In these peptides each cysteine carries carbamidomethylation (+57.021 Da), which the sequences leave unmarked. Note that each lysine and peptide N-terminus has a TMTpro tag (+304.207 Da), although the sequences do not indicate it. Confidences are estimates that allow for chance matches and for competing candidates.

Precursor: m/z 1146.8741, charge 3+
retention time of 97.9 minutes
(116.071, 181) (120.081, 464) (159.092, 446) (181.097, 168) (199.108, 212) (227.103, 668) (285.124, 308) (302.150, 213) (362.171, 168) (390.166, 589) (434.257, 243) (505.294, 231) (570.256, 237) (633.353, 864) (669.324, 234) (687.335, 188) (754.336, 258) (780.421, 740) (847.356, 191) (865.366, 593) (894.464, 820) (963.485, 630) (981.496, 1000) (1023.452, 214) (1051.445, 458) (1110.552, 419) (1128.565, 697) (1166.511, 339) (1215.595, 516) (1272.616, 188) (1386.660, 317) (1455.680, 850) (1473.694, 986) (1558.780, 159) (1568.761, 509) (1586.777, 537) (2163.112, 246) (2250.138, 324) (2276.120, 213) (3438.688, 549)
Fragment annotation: y1 +P at 116.071 | y2 +W at 302.150 | y11 at 1166.511 | b1 +E at 434.257 | b2 +A at 505.294 | b3 +Q at 633.353 | b4 +F at 780.421 | b5 +N at 894.464 | b6 +S at 981.496 | b7 +F at 1128.565 | b8 +S at 1215.595 | b9 +G at 1272.616 | b10 +N at 1386.660 | b11 +S at 1473.694 | b12 +L at 1586.777 | y10-18 at 1051.445 | b6-18 at 963.485 | b7-18 at 1110.552 | b11-18 at 1455.680 | b12-18 at 1568.761 | a12 at 1558.780 | internal-PT-18 at 181.097 | internal-PT at 199.108 | internal-PE at 227.103 | internal-YPT at 362.171 | internal-PEY at 390.166 | internal-PEYPTV at 687.335 | imm F at 120.081 | imm W at 159.092
Peptide call: EAQFNSFSGNSLPEYPTVPSYSTSGGQWP
Probability: 99%
Modifications: only the fixed ones
Calculated monoisotopic mass: 3437.6013 Da
Precursor error: -0.2 ppm
Explained intensity: 80%
Taxon: Rattus norvegicus
Observed mass: 3437.600 Da

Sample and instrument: Species: Rattus norvegicus. Proteolytic enzyme: trypsin. Spectrometer: Q Exactive HF.